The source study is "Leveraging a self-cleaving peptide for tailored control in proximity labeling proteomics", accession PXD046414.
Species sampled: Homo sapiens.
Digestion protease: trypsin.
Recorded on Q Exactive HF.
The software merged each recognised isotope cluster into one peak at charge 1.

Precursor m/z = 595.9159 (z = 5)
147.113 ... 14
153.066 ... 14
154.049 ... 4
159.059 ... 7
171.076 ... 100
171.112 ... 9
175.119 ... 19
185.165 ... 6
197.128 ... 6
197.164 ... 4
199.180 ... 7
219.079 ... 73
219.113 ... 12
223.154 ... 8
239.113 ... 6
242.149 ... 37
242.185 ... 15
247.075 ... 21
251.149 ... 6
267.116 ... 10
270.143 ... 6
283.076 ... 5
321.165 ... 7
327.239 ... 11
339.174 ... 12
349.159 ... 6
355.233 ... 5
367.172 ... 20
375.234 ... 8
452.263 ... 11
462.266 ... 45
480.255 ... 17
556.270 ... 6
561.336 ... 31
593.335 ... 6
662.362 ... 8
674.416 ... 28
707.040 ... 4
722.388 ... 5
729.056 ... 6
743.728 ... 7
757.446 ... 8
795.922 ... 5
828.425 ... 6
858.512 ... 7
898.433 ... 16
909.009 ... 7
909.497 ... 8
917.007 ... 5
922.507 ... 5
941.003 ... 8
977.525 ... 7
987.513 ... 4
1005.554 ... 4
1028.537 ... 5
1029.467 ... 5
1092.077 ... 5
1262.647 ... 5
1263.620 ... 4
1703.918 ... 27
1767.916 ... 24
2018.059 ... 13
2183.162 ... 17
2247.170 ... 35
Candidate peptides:
1. AGTHILCIKDM(ox)AGLLKPTACTM(ox)LVSSLR (0.90)
Modified residues: oxidation on M11 and oxidation on M22
Chemical formula: C127H223N35O38S4
Error: -1.5 ppm
Explained intensity: 30%
Bonds covered: 9 of 27
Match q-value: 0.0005
Protein match: Pyruvate carboxylase, mitochondrial (PC, P11498)
Protein positions: 733-760
Ion assignments: [(175.119, "y1+"), (242.149, "int(AGL)"), (270.143, "int(PTA)"), (339.174, "a4+"), (349.159, "b4-H2O+"), (355.233, "int(AGLL)"), (367.172, "b4+"), (375.234, "y3+"), (452.263, "a5+"), (462.266, "y4+"), (480.255, "b5+"), (561.336, "y5+"), (593.335, "b6+"), (674.416, "y6+"), (922.507, "y8+")]